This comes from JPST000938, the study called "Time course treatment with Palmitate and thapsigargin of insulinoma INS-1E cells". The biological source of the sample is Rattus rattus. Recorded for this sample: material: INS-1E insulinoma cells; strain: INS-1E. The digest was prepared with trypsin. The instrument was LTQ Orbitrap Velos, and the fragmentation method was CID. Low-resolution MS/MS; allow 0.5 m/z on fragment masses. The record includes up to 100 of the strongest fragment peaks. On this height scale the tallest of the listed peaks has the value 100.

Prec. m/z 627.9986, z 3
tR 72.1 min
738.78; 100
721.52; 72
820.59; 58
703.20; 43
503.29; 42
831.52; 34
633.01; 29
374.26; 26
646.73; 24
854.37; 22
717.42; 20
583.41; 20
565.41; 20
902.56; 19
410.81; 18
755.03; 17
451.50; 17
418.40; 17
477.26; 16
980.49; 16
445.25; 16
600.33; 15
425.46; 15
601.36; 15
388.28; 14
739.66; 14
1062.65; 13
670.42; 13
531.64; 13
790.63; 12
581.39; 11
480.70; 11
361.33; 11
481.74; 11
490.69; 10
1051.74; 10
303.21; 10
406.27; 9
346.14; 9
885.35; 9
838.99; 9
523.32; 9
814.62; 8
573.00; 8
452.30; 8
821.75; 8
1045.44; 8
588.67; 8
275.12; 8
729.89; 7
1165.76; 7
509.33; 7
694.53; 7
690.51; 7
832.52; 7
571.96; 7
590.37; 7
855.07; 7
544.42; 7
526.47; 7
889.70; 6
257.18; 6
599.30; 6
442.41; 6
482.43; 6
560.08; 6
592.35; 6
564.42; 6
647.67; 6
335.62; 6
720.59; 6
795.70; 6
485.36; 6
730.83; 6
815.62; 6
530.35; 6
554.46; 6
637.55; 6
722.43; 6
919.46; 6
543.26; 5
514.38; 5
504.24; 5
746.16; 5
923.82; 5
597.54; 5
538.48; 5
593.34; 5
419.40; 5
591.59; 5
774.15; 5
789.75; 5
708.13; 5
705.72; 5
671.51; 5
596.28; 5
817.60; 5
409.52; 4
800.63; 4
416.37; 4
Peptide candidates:
1. (itraq8)-LFGVVC(cam)ANVDEAQR 99%
Modified residues: an iTRAQ 8-plex tag on the N-terminus and carbamidomethylation on C6 | Molecular formula: C74[13C]7H132N23[15N]O25S | Calculated monoisotopic mass: 1880.9721 Da | Share of listed intensity explained: 43% | Bond coverage: 12 of 13 | Order not shown by the fragments: G3-V4
Interpreted peaks: y2 (303.21) | y3 (374.26) | y4 (503.29) | y6 (717.42) | y7 (831.52) | y7^2+ (416.37) | y8 (902.56) | y9 (1062.65) | y10^2+ (581.39) | b1 (418.40) | b2 (565.41) | b4 (721.52) | b5 (820.59) | b6 (980.49) | b7 (1051.74) | b8 (1165.76) | b8^2+ (583.41) | b9^2+ (633.01) | b11^2+ (755.03) | b12^2+ (790.63) | b13^2+ (854.37) | y5-H2O (600.33) | b1 M+1 (419.40) | y4 M+1 (504.24) | b4 M+1 (722.43) | b5 M+1 (821.75) | y7 M+1 (832.52)